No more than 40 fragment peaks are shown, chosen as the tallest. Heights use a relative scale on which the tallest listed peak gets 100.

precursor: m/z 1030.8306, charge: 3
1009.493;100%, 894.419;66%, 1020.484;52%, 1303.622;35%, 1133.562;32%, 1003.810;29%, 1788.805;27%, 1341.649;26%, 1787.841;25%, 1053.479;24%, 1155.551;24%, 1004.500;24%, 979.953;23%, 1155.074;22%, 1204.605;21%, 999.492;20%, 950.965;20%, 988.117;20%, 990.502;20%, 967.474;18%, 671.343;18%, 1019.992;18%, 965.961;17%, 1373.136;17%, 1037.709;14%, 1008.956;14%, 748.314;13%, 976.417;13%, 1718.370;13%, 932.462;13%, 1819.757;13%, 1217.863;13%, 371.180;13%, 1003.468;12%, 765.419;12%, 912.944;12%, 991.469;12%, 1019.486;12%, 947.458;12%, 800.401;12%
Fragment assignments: prec-CH4SO+++ = 1009.493; y(16)++ = 894.419; y(9) = 1020.484; b(11) = 1303.622; y(10) = 1133.562; y(12) = 1341.649; y(16) = 1787.841; b(9) = 1053.479; y(21)++ = 1155.074; y(22)++ = 1204.605; y(17)++ = 950.965; y(12)++ = 671.343; y(18)++ 13C = 1019.992; b(24)++ = 1373.136; y(9)-NH3 = 1003.468; y(18)++ = 1019.486
Matches:
  KM[+15.9949]DEYVASLHLPSFDAHLTELTDDQAK 0.90
Mods: oxidation on M2
Precursor mass error: +1.5 ppm
Cleavages seen: 9 of 26
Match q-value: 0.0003
Protein match: S-adenosylhomocysteine hydrolase-like protein 1 (AHCYL1, O43865)
Residues: 487-513
Protein's organism: Homo sapiens
Neutral mass: 3089.470 Da
Order not shown by the fragments: K1-Y5, A7-L9, P12-D15, A16-H17, T19-D24, Q25-K27

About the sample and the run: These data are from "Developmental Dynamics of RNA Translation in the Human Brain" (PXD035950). The biological source of the sample is Homo sapiens. The sample: material: cerebral cortex; time: adult. The digesting enzyme was trypsin. Instrument: LTQ Orbitrap Velos (fragmentation by CID).